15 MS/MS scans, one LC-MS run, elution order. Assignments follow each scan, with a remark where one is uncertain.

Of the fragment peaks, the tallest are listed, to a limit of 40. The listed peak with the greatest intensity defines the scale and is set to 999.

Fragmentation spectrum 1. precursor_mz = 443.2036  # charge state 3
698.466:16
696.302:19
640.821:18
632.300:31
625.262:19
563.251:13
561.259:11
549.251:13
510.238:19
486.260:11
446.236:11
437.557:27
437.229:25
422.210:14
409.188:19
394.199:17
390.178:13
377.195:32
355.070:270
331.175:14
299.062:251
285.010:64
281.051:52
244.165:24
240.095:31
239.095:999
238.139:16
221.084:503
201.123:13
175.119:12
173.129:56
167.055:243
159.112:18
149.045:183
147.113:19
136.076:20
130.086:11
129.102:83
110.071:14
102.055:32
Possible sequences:
1. M[+15.9949]KNIEADTSM[+15.9949]R (very likely)
Calculated mass: 1326.5908 Da | Precursor mass error: -1.4 ppm
Peaks accounted for:
ion	m/z
y1	175.119
y3	409.188
y4	510.238
y5	625.262
y6	696.302
b3	390.178
b5	632.300
y4-CH4SO	446.236
imm E	102.055

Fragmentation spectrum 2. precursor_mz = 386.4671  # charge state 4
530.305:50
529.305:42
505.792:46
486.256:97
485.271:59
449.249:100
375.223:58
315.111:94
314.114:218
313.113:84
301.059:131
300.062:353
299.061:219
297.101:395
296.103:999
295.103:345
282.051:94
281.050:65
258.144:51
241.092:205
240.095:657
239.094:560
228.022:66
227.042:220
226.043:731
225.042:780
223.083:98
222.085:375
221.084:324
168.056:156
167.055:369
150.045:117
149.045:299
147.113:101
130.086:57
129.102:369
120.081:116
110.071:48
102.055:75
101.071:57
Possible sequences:
1. KAAEAAKIEGAQVEK (toss-up)
Peaks accounted for:
ion	m/z
y1	147.113
y3	375.223
b10²⁺	485.271
y1-H2O	129.102
y1-NH3	130.086
y2-H2O	258.144
y4-NH3	486.256
imm Q	101.071
imm E	102.055

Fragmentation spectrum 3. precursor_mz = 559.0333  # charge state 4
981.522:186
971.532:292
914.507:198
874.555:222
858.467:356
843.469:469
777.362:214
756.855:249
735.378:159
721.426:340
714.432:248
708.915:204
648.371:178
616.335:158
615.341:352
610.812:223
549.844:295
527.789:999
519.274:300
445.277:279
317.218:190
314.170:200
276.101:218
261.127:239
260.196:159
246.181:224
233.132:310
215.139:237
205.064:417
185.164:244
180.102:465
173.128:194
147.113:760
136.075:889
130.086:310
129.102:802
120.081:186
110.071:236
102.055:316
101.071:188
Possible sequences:
1. IM[+15.9949]SSLEAKHPGESEYLQAVK (very likely)
Calculated mass: 2232.1096 Da | Precursor mass error: -2.5 ppm
Peaks accounted for:
ion	m/z
y1	147.113
y2	246.181
y3	317.218
y4	445.277
y6	721.426
y11²⁺	610.812
b2	261.127
b14²⁺	756.855
y1-H2O	129.102
y1-NH3	130.086
a2	233.132
int LEA	314.170
imm Q	101.071
imm E	102.055
imm H	110.071
imm Y	136.075
Probable co-eluting peptide: M[+15.9949]GAEVFHALK/2 at m/z 559.78, with b2 205.064, y2 260.196, b3 276.101, y6 714.432, y7 843.469, y8 914.507, y9 971.532

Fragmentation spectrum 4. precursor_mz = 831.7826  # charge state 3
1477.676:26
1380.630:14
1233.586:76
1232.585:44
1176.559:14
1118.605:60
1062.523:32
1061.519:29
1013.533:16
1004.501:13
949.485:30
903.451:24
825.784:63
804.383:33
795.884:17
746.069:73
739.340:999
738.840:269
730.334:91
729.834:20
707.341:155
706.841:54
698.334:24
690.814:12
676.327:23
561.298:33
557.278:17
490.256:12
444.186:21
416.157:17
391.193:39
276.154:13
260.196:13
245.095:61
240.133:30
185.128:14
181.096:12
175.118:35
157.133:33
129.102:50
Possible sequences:
1. EKPLKGEVVAVGHGTKDEEMVLK (toss-up)
Peaks accounted for:
ion	m/z
y2	260.196
y18²⁺	949.485
y19²⁺	1013.533
y21²⁺	1118.605
y21³⁺	746.069
y1-H2O	129.102
b2-H2O	240.133
p-H2O³⁺	825.784
Probable co-eluting peptide: ALPM[+15.9949]GNGTVQDAVTDR/2 at m/z 830.90, with y1 175.118, b2 185.128, y3 391.193, y5 561.298, y6 676.327, y7 804.383, y8 903.451, y9 1004.501, y10 1061.519, y12 1232.585

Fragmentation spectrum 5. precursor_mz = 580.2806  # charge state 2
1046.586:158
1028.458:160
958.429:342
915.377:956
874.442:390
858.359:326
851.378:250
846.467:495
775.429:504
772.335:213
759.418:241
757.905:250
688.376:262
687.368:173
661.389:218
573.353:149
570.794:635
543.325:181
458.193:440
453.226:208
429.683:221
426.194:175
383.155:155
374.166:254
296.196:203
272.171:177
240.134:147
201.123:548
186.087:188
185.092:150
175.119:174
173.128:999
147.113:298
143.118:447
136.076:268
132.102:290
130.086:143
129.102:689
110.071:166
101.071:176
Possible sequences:
1. VAHAM[+15.9949]M[+15.9949]GQGII (very likely)
Calculated mass: 1158.5526 Da | Precursor mass error: -5.1 ppm
Peaks accounted for:
ion	m/z
y1	132.102
b8	858.359
b8²⁺	429.683
b9	915.377
b9²⁺	458.193
b10	1028.458
b9-CH4SO	851.378
a2	143.118
imm Q	101.071
imm H	110.071
Probable co-eluting peptide: LSLANGGTVTVK/2 at m/z 580.34, with y1 147.113, b2 201.123, y7 661.389, y8 775.429, y9 846.467, y11 1046.586

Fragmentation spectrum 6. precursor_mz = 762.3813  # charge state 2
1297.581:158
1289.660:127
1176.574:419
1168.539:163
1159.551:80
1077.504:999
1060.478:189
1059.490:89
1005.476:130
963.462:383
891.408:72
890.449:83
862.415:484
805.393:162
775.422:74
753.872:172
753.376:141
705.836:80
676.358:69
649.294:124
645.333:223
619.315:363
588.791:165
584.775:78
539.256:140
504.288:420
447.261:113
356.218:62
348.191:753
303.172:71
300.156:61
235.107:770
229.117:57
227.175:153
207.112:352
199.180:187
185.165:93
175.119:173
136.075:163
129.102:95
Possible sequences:
1. LLEYDDVMNKQR (near certain)
Calculated mass: 1522.7450 Da | Precursor mass error: +2.0 ppm
Peaks accounted for:
ion	m/z
y1	175.119
y5	676.358
y6	775.422
y7	890.449
y8	1005.476
y9	1168.539
y9²⁺	584.775
y10	1297.581
y10²⁺	649.294
y11²⁺	705.836
b2	227.175
b3	356.218
a2	199.180
p-H2O²⁺	753.376
p-NH3²⁺	753.872
imm Y	136.075

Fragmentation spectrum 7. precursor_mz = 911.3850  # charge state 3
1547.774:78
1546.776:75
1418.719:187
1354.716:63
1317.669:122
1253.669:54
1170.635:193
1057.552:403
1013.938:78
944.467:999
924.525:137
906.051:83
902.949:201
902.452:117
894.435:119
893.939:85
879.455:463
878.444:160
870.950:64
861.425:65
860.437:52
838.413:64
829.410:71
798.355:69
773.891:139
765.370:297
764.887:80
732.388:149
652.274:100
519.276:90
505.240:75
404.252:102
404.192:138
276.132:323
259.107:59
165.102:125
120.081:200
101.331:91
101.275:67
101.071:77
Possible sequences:
1. [-17.0265]-QANHC[+57.0215]IGC[+57.0215]DQC[+57.0215]SPHC[+57.0215]PQSINIPR (toss-up)
Peaks accounted for:
ion	m/z
y8	924.525
imm Q	101.071
Probable co-eluting peptide: FQQTM[+15.9949]ILPDNVDKEK/2 at m/z 911.45, with b2 276.132, b3 404.192, y3 404.252, b4 505.240, y4 519.276, b5 652.274, y6 732.388, b7 878.444, y8 944.467, y9 1057.552, y10 1170.635, y11 1317.669, y12 1418.719, y13 1546.776

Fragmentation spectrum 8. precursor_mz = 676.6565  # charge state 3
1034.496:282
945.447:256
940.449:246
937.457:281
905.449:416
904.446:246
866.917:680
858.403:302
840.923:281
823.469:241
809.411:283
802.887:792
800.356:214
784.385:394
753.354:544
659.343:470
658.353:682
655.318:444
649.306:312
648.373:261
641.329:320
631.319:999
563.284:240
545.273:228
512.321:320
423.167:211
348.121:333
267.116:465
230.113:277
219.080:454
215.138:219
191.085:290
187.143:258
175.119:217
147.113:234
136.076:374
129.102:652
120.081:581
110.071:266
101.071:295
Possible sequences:
1. M[+15.9949]AELGTQLAHVDGGVPNM[+15.9949]R (very likely)
Calculated mass: 2026.9564 Da | Precursor mass error: -4.3 ppm
Peaks accounted for:
ion	m/z
y1	175.119
y15²⁺	784.385
y16²⁺	840.923
y17²⁺	905.449
b2	219.080
b3	348.121
a2	191.085
imm Q	101.071
imm H	110.071

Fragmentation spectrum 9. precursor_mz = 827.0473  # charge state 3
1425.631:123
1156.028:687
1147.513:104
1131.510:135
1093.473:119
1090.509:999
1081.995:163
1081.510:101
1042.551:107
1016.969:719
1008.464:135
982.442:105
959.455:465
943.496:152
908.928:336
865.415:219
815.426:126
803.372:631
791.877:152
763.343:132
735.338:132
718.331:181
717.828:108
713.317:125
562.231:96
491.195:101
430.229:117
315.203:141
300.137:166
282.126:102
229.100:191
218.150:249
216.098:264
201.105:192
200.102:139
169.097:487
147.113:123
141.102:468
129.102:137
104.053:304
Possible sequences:
1. APMFDTSFINSQTSHDRNPDAK (near certain)
Calculated mass: 2478.1234 Da | Precursor mass error: -1.3 ppm
Peaks accounted for:
ion	m/z
y1	147.113
y2	218.150
y4	430.229
y13²⁺	735.338
y14²⁺	791.877
y15²⁺	865.415
y16²⁺	908.928
y17²⁺	959.455
y18²⁺	1016.969
y19²⁺	1090.509
y20²⁺	1156.028
y21³⁺	803.372
b2	169.097
b3	300.137
b5	562.231
y1-H2O	129.102
y18-NH3²⁺	1008.464
y19-NH3²⁺	1081.995
y20-NH3²⁺	1147.513
b3-H2O	282.126
a2	141.102
int PM-CO	201.105
int SQ	216.098
int PM	229.100
int PMFD	491.195
imm M	104.053

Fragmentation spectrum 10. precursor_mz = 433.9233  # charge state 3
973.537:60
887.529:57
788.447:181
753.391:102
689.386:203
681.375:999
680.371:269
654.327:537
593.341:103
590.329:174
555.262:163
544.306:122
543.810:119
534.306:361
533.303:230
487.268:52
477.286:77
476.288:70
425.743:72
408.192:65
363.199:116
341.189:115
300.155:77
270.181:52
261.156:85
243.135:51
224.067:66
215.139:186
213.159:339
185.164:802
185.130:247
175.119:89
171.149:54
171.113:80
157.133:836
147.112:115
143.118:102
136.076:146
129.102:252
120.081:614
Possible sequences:
1. LEGLVVDELKGK (very likely)
Calculated mass: 1298.7446 Da | Precursor mass error: +2.7 ppm
Peaks accounted for:
ion	m/z
y1	147.112
y6	689.386
y7	788.447
y8	887.529
b2	243.135
b3	300.155
y1-H2O	129.102
a2	215.139

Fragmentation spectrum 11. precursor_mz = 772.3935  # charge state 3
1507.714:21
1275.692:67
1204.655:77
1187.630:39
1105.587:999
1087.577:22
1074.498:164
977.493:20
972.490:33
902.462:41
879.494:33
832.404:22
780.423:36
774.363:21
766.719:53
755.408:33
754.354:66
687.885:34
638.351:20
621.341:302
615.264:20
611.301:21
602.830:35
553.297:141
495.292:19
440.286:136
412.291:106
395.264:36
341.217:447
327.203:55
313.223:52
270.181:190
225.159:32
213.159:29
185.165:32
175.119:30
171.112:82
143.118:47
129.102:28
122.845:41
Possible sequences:
1. RTNQNMTIDLRPIC[+57.0215]EIGQR (toss-up)
Peaks accounted for:
ion	m/z
y1	175.119
y8	972.490
y10²⁺	621.341
b9	1074.498
p-NH3³⁺	766.719
Probable co-eluting peptide: GIVAVPEVGEVYKGK/2 at m/z 772.94, with b2 171.112, b3 270.181, b4 341.217, b5 440.286, y4 495.292, y7 780.423, y8 879.494, y10 1105.587, y11 1204.655, y12 1275.692

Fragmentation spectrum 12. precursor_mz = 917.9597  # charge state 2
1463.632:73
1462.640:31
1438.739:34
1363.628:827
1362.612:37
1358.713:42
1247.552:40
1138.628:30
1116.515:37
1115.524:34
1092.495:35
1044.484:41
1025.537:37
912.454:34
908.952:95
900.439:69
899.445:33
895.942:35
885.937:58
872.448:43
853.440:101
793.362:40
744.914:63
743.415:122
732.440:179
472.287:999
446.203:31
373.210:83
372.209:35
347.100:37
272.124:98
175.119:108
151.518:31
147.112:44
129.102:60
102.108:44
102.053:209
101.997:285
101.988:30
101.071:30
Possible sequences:
1. GC[+57.0215]EIGYILADRDPVTR (very likely)
Calculated mass: 1833.9043 Da | Precursor mass error: +0.3 ppm
Peaks accounted for:
ion	m/z
y1	175.119
y4	472.287
y6	743.415
y13²⁺	744.914
b3	347.100
b7	793.362
b10	1092.495
b12	1363.628
y8-NH3	912.454
y9-NH3	1025.537
y10-NH3	1138.628
y12-NH3	1358.713
p-H2O²⁺	908.952

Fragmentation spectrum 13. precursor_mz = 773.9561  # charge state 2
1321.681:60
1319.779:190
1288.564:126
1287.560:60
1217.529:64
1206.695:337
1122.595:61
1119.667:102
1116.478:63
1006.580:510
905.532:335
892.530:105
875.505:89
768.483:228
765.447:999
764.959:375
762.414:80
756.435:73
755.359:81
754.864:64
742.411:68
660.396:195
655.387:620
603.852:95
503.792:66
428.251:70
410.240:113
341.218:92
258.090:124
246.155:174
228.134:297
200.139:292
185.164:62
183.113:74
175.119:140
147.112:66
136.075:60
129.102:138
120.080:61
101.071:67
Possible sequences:
1. QVISITHLPQIAAR (near certain)
Calculated mass: 1545.8991 Da | Precursor mass error: -0.9 ppm
Peaks accounted for:
ion	m/z
y1	175.119
y2	246.155
y6	655.387
y8	905.532
y9	1006.580
y9²⁺	503.792
y10	1119.667
y11	1206.695
y11²⁺	603.852
y12	1319.779
y12²⁺	660.396
b2	228.134
b3	341.218
b4	428.251
b8	892.530
b4-H2O	410.240
b7-NH3	762.414
b8-NH3	875.505
a1	101.071
a2	200.139
p-H2O²⁺	764.959
p-NH3²⁺	765.447

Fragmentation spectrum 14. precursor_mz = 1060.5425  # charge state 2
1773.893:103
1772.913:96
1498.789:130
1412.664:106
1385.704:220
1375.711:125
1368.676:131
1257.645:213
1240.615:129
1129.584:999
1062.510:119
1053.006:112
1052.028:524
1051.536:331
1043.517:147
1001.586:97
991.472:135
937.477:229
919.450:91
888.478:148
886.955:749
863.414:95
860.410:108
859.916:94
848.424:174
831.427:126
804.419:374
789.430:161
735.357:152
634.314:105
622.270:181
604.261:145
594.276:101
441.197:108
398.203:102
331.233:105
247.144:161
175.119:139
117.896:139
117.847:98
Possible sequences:
1. VFTPGDKC[+57.0215]DVLVAMNAAALK (very likely)
Calculated mass: 2119.0806 Da | Precursor mass error: -4.8 ppm
Peaks accounted for:
ion	m/z
y3	331.233
y8	789.430
y10	1001.586
y13	1375.711
y17	1772.913
y17²⁺	886.955
y18²⁺	937.477
b2	247.144
b16²⁺	859.916
p-H2O²⁺	1051.536
p-NH3²⁺	1052.028
int PGDK	398.203
Probable co-eluting peptide: ELTDYLQQPLDGLSDEKR/2 at m/z 1060.53, with y1 175.119, b5 622.270, y5 634.314, b6 735.357, y7 804.419, b7 863.414, y8 919.450, b8 991.472, y10 1129.584, y11 1257.645, y12 1385.704, y13 1498.789

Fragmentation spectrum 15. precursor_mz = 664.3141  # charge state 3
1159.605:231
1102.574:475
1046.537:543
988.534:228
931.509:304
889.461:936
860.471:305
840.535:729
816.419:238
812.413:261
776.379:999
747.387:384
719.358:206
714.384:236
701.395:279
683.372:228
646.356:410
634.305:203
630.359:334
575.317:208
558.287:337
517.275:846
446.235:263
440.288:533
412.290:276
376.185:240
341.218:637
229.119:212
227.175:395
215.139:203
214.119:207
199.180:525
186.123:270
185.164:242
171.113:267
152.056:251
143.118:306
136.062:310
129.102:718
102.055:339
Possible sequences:
1. TPVSQAVESM[+15.9949]EDAIAAAER (very likely)
Calculated mass: 1989.9313 Da | Precursor mass error: -5.5 ppm
Peaks accounted for:
ion	m/z
y4	446.235
y5	517.275
y6	630.359
y7	701.395
y8	816.419
b7	683.372
b8	812.413
a2	171.113
imm E	102.055
Probable co-eluting peptide: IINVLGSDGKLAE/2 at m/z 664.87, with b2 227.175, b3 341.218, b4 440.288, y7 719.358, y8 776.379, y9 889.461, y10 988.534, y11 1102.574

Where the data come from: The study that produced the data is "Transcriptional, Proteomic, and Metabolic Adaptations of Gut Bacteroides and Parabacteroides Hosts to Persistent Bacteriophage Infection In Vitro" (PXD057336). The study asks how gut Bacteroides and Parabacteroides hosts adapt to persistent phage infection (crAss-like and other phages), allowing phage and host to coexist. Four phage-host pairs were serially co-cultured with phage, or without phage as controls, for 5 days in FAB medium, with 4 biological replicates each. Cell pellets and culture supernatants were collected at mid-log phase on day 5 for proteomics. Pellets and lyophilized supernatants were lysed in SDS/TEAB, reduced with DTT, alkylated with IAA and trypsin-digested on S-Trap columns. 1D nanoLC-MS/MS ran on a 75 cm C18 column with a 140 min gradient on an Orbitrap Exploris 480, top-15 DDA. enzyme=trypsin. Spectra were recorded on Orbitrap Exploris 480 using HCD fragmentation.